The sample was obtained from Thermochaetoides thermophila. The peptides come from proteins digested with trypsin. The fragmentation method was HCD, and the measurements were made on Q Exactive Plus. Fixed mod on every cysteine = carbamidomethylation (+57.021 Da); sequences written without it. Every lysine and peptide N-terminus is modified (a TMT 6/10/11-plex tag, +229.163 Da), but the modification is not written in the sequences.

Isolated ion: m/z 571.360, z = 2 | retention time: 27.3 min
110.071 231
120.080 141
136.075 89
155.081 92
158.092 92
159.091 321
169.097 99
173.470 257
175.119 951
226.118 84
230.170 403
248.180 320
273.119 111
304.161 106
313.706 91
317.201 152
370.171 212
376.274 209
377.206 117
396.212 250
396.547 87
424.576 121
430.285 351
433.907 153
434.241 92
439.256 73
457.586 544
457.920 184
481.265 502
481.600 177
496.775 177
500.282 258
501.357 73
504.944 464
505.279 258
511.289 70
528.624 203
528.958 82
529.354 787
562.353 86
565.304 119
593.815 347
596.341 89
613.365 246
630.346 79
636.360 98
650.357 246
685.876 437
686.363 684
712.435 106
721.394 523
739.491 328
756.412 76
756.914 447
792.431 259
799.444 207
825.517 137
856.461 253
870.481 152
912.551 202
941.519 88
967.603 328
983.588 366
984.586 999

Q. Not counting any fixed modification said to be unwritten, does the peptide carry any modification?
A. No, none.

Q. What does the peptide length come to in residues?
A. The peptide is 8 residues long.

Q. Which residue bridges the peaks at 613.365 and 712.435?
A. The distance between the peaks is 99.070, which fits the residue mass of valine (V), 99.068.

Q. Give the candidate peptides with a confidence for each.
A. SLVPLLDR, probability 0.99

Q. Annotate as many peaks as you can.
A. y1-NH3 at 158.092, y1 at 175.119, intact tag at 230.170, y2-NH3 at 273.119, b1 at 317.201, b2 at 430.285, internal-PLLD at 439.256, a3 at 501.357, b3 at 529.354, precursor-H2O^2 at 562.353, y5-NH3 at 596.341, y5 at 613.365, y6 at 712.435, b5 at 739.491, y7 at 825.517, b7 at 967.603

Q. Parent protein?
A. Putative mitochondrial 10 kDa heat shock protein (CTHT_0031390, G0S4L1, Chaetomium thermophilum), residues 11 to 18.

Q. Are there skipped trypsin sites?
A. No site was missed.

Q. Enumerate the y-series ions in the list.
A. y1, y5, y6 and y7.

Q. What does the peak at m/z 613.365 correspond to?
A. m/z 613.365, ion y5, the last 5 residues (PLLDR), charge 1+.